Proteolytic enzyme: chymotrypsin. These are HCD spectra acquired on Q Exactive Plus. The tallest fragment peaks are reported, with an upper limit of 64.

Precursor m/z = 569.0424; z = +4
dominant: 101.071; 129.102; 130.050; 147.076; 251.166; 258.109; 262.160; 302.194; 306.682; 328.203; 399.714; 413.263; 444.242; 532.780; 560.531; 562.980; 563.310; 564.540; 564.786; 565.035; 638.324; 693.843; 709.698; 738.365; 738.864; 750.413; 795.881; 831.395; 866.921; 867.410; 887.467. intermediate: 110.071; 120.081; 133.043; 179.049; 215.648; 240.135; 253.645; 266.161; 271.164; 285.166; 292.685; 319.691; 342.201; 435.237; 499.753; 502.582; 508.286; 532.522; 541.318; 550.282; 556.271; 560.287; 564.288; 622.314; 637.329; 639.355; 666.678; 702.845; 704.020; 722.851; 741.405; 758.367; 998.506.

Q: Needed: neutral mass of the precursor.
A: 2272.140 Da, i.e. (m/z − 1.00728) × 4.

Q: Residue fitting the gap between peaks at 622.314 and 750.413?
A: Observed 128.099, residue mass 128.095, matched to lysine (K).

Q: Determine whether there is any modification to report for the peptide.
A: None to report.

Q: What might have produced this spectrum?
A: RQKQAADAEMEKHKKFAEQ
ID confidence: near certain
Other candidates: n/a

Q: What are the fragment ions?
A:
101.071	Q immonium
110.071	H immonium
120.081	F immonium
130.050	y1-NH3
147.076	y1
258.109	y2-H2O
262.160	b4-H2O 2+
266.161	int KH
271.164	b4 2+
285.166	b2
306.682	b5 2+
342.201	b6 2+
399.714	b7 2+
413.263	b3
435.237	b8 2+
444.242	y7 2+
499.753	b9 2+
508.286	y8 2+
541.318	b4
556.271	b10-H2O 2+
564.288	y9-NH3 2+
564.540	parent-H2O 4+
564.786	parent-NH3 4+
565.035	parent-NH3 4+ isotope
622.314	y5
638.324	y10 2+
666.678	b17 3+
693.843	b12 2+
702.845	y11 2+
709.698	b18 3+
738.365	y12 2+
738.864	y12 2+ isotope
750.413	y6
795.881	y13 2+
831.395	y14 2+
866.921	y15 2+
887.467	y7
998.506	b9